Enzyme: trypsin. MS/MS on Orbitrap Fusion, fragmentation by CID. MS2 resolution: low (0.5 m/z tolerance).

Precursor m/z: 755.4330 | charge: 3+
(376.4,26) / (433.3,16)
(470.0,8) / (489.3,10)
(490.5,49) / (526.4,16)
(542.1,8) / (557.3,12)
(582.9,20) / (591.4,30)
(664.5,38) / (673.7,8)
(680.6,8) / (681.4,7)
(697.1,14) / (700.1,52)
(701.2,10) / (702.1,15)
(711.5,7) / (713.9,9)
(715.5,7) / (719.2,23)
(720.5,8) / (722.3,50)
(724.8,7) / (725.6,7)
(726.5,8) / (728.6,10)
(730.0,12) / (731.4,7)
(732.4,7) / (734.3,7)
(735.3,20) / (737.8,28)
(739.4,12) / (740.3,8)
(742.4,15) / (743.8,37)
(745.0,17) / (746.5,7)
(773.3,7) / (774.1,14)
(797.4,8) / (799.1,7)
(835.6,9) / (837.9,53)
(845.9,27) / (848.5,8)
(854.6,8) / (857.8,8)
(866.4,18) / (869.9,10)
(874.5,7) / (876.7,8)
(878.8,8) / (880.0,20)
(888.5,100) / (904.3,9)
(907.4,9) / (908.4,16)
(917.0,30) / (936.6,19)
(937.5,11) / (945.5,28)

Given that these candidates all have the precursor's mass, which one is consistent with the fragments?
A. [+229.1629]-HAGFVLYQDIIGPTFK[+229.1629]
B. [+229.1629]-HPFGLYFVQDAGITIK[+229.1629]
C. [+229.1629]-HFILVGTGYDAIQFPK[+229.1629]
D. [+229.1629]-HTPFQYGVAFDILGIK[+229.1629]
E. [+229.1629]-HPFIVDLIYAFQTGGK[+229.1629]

E ([+229.1629]-HPFIVDLIYAFQTGGK[+229.1629]). Matched b and y ions: 3 for A, 6 for B, 3 for C, 4 for D and 16 for E.

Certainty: 99%
Fragment matches:
376.4 → y(1)
433.3 → y(2)
490.5 → y(3)
526.4 → b(7)++
582.9 → b(8)++
591.4 → y(4)
700.1 → b(10)++
837.9 → b(12)++
848.5 → y(6)-H2O
866.4 → y(6)
917.0 → b(14)++